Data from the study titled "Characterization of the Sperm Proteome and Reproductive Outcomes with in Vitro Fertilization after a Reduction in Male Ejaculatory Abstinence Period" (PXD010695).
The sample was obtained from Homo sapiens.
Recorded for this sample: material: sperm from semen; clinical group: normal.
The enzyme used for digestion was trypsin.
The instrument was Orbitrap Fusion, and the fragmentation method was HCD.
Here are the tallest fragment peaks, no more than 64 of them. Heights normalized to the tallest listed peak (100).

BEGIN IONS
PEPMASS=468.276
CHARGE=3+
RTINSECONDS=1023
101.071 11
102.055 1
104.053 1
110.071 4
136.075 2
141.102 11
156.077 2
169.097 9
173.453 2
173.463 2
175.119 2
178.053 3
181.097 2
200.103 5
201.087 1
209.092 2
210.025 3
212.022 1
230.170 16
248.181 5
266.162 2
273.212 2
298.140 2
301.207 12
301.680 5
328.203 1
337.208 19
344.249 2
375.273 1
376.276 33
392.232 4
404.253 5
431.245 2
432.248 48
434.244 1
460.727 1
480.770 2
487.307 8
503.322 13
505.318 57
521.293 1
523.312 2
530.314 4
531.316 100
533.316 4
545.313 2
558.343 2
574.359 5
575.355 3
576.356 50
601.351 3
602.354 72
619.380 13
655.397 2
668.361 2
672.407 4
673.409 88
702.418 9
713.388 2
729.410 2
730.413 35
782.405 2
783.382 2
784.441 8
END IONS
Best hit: [TMT6plex]-AMVAQPAEK[TMT6plex]
ID confidence: 0.99
From protein: Protein Niban 1 (NIBAN1, Q9BZQ8) | Protein positions: 329-337 | Protein's organism: Homo sapiens | Observed mass: 1401.806 Da | Order not shown by the fragments: none
Interpreted peaks: 101.071 -> imm. Q; 102.055 -> imm. E; 104.053 -> imm. M; 141.102 -> int(PA-CO); 169.097 -> int(PA); 200.103 -> int(AQ); 201.087 -> int(AE); 230.170 -> tag ion; 273.212 -> a1; 298.140 -> int(PAE); 301.207 -> b1; 328.203 -> y4-H2O^2+; 337.208 -> y4^2+; 376.276 -> y1; 392.232 -> y5-H2O^2+; 404.253 -> a2; 432.248 -> b2; 487.307 -> y2-H2O; 503.322 -> a3; 505.318 -> y2; 531.316 -> b3; 558.343 -> y3-H2O; 574.359 -> a4; 576.356 -> y3; 602.354 -> b4; 655.397 -> y4-H2O; 673.409 -> y4; 702.418 -> a5; 713.388 -> b5-NH3; 730.413 -> b5; 784.441 -> y5-NH3